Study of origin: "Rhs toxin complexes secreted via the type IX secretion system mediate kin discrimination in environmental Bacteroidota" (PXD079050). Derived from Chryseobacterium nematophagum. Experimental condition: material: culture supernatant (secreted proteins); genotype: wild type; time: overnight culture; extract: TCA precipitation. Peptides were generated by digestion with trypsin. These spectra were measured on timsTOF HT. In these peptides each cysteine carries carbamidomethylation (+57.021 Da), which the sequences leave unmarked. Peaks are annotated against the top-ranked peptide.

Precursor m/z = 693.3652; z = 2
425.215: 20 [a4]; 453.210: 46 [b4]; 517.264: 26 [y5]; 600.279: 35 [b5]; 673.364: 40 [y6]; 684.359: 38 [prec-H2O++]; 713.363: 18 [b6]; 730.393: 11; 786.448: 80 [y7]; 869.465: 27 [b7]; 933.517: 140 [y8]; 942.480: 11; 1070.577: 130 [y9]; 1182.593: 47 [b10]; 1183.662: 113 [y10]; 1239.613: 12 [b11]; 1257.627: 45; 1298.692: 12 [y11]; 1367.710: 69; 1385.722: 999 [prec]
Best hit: SDLHFIRPTDGK
Conf.: near certain, 99%
Modifications: none | Elemental formula: C61H96N18O19 | Mass error: +4.3 ppm | Matched intensity: 93% | Bonds covered: 9 of 11 | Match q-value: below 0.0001